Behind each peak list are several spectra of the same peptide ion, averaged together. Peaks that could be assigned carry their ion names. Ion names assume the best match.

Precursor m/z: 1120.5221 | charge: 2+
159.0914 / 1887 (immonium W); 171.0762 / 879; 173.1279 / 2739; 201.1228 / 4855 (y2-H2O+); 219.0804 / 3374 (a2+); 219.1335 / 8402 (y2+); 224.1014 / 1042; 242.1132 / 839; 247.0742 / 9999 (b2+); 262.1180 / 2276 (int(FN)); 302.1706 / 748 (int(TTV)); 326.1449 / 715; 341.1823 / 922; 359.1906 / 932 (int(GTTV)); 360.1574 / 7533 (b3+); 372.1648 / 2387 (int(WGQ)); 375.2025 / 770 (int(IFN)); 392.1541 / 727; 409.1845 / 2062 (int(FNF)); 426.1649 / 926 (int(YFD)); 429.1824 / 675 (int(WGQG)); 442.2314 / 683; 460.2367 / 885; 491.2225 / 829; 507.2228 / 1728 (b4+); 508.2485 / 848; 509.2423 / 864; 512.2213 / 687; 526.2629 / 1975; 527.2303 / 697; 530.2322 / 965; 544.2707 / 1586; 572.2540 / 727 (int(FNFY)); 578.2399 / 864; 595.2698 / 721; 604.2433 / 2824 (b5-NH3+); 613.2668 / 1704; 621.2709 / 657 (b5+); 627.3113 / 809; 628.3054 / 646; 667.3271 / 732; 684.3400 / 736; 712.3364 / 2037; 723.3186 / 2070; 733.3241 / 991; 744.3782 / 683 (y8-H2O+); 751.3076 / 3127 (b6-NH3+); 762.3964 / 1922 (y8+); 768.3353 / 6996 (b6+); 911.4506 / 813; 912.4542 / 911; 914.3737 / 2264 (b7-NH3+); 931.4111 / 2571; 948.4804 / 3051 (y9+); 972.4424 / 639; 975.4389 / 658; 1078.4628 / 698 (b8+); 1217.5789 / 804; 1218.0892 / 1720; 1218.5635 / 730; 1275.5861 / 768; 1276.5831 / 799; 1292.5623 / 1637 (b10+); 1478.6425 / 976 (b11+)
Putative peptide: DMIFNFYFDVWGQGTTVTV (confidence 99%)
Elemental formula: C106H146N22O30S; Share of listed intensity explained: 65%

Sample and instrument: Precursors were fragmented using HCD.